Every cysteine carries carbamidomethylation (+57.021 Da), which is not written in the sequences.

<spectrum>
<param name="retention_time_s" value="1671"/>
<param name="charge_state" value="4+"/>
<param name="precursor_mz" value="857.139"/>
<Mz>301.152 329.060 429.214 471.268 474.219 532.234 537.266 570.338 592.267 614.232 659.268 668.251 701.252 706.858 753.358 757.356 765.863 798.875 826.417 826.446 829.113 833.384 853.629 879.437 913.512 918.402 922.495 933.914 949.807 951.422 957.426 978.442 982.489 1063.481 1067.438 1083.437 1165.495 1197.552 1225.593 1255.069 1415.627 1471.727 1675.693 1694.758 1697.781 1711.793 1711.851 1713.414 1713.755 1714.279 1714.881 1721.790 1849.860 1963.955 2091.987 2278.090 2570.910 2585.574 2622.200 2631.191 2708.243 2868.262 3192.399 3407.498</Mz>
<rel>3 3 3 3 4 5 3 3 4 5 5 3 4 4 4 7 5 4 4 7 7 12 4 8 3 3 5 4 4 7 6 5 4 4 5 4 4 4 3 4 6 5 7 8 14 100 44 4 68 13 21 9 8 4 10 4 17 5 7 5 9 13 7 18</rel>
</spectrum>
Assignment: LSENNCSLDDWEIGAGHLSSSAFNSEKNESK [good]
PTMs: only the fixed ones; Chemical formula: C142H217N41O56S; Backbone bonds with an ion: 8 of 30; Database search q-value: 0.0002; Order not fixed by the main ion series: L1-N5, S7-L8, E12-I13, G14-A15, G16-E29, S30-K31
Annotation: b6-NH3 = 701.252, b8 = 918.402, y16 = 1721.790, y18 = 1849.860, y20 = 2091.987, y21 = 2278.090, y25 = 2708.243, y26 = 2868.262, b29 = 3192.399

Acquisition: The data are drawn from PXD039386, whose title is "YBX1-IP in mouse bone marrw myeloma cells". Sample origin: Mus musculus. Experimental condition: material: bone marrow myeloma cells; treatment: immunoprecipitation with anti-YBX1 antibody; extract: YBX1 immunoprecipitate, in-gel trypsin digest. The protease here was trypsin. Measured on Q Exactive HF (CID).